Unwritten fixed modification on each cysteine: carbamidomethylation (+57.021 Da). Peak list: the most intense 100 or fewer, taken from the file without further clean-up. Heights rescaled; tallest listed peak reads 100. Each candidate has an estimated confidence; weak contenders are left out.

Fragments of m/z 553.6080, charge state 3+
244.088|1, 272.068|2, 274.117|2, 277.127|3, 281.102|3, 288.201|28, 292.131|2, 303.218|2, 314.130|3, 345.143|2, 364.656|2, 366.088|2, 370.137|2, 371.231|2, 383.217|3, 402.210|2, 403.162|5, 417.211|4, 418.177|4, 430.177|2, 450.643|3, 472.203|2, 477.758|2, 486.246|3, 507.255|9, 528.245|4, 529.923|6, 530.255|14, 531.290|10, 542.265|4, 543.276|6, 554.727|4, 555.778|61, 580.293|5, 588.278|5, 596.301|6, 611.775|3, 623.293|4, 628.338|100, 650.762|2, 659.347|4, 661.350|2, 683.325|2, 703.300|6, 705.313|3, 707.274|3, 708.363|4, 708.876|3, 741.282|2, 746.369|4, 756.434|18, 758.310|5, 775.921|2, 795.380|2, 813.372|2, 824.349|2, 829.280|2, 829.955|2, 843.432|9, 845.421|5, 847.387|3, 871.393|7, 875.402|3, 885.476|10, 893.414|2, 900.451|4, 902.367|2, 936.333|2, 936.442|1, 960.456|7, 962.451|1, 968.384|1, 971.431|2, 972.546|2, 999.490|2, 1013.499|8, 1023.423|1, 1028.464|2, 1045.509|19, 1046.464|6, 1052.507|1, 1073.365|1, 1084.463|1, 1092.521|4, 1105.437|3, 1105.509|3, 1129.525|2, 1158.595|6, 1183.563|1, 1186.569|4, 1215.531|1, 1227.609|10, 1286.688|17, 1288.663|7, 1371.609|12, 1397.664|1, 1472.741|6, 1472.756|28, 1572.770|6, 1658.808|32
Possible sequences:
1) AN(+0.98)GEKICEKPQDIR (0.98)
Modifications: deamidation on N2 | Calculated monoisotopic mass: 1657.8094 Da | Share of listed intensity explained: 47% | Cleavages seen: 10 of 13 | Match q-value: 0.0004 | Source protein: Mucin-2 (Muc5b, E9Q5I3) | Observed mass: 1657.802 Da | Stretches of unproven order: A1-N2, Q11-D12, I13-R14
Ions assigned:
m/z 628.338: y5
m/z 1658.808: precursor
m/z 288.201: y2
m/z 1472.756: y12
m/z 1045.509: y8
m/z 756.434: y6
m/z 1286.688: y10
m/z 1371.609: b12
m/z 885.476: y7
m/z 531.290: y4
m/z 1158.595: y9
m/z 596.301: b6-H2O
m/z 403.162: int(ICE)
m/z 708.363: y11^2
m/z 418.177: int(CEK)
m/z 1028.464: y8-NH3
m/z 244.088: b3

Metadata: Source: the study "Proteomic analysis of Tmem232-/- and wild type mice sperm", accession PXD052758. The sample was prepared from Mus musculus. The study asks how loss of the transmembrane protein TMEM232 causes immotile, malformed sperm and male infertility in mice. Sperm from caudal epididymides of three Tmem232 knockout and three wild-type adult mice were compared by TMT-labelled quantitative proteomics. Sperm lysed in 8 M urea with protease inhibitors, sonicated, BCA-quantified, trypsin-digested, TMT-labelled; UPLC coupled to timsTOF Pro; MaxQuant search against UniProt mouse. Conditions of this sample: material: sperm from caudal epididymis; time: 8 weeks old; multiplexed genotypes: Tmem232 knockout and wild type. Peptides were generated by digestion with trypsin. Tandem mass spectra were obtained on timsTOF Pro. Note that fragments of known charge are reported as if singly charged.